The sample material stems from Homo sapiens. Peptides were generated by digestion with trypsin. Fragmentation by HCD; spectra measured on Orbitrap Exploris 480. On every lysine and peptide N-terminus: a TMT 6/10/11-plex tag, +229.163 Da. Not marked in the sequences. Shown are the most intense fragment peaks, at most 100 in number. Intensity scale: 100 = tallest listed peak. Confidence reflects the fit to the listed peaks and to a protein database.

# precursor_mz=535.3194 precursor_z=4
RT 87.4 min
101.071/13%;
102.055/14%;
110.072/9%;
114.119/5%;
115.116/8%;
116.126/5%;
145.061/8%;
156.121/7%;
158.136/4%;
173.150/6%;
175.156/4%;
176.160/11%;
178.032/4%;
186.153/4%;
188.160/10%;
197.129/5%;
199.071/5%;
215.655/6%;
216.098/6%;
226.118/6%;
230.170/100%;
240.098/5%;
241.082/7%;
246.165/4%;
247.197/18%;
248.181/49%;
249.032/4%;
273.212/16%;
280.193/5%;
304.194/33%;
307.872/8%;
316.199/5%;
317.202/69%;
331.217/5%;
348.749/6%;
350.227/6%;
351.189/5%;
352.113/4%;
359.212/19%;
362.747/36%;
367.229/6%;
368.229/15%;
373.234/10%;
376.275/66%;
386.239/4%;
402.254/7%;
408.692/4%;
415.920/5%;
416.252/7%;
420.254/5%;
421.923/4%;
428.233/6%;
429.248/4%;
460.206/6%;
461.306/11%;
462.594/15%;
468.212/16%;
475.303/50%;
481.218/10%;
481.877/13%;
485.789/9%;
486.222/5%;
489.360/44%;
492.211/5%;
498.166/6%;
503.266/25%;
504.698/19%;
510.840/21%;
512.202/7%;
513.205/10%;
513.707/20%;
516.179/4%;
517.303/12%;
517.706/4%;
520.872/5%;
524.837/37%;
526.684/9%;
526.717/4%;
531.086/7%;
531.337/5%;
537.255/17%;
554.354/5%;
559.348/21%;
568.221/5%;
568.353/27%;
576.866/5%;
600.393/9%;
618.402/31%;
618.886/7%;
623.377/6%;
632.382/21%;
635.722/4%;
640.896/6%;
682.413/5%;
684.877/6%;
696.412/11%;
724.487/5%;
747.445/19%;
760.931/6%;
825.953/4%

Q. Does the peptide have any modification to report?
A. Negative.

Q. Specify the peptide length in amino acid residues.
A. Number of residues: 12.

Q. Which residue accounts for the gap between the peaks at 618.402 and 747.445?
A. Gap: 129.043 | Match: glutamate (E) | Residue mass: 129.043

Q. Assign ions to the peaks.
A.
  376.28 y1 +K
  489.36 y2 +L
  618.40 y3 +E
  747.45 y4 +E
  367.23 b1 +H
  724.49 b2 +K
  362.75 b2 2+
  475.30 b4 2+ +PQ
  317.20 b4 3+
  524.84 b5 2+ +V
  350.23 b5 3+
  568.35 b6 2+ +S
  632.38 b7 2+ +Q
  421.92 b7 3+
  696.41 b8 2+ +Q
  760.93 b9 2+ +E
  600.39 y3-H2O
  429.25 y5-H2O 2+
  559.35 b6-H2O 2+
  623.38 b7-H2O 2+
  101.07 imm(Q)
  102.06 imm(E)
  110.07 imm(H)
  230.17 tag ion

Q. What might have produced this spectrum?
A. HKPQVSQQEELK (99%)

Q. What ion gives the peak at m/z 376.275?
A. The identity of the m/z 376.275 peak is y1: the last residue (K), charge 1+.

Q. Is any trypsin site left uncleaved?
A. None present.